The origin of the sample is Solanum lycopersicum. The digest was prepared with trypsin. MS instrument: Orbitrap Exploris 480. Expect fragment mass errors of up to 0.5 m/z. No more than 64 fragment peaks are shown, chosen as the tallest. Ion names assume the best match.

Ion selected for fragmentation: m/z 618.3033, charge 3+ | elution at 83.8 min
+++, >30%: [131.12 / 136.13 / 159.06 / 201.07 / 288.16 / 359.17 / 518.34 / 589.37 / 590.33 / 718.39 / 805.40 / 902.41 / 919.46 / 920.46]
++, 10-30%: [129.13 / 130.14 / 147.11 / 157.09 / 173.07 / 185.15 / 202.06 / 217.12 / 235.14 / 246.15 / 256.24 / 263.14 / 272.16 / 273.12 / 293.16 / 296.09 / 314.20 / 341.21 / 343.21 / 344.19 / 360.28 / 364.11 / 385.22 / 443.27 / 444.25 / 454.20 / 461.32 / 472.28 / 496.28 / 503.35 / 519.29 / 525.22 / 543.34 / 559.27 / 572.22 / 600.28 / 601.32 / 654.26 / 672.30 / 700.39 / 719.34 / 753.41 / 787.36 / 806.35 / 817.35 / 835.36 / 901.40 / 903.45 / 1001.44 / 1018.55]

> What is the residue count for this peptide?
It contains 18 residues.

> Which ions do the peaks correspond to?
{"y1": 147.11, "y2": 246.15, "y3": 360.28, "y4": 461.32, "y5": 518.34, "y6": 589.37, "y7": 718.39, "y8": 805.40, "y9": 919.46, "y10": 1018.55, "b2": 159.06, "b3": 288.16, "b4": 359.17, "b5": 472.28, "b6": 543.34, "b7": 672.30, "b8": 835.36, "y1-H2O": 129.13, "y3-NH3": 343.21, "y4-H2O": 443.27, "y7-H2O": 700.39, "b4-H2O": 341.21, "b8-H2O": 817.35, "b11-H2O(2+)": 559.27, "a2": 131.12, "b6-H2O or b10(2+)": 525.22, "immonium Y": 136.13, "y5 M+1": 519.29, "y6 M+1": 590.33, "y7 M+1": 719.34, "y8 M+1": 806.35, "y9 M+1": 920.46}

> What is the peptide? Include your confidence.
1. SAEALAEYVNSEAGTNVK - 0.99

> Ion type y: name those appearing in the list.
y1, y2, y3, y4, y5, y6, y7, y8, y9 and y10.

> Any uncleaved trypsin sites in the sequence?
Count: 0.

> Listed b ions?
b2, b3, b4, b5, b6, b7 and b8.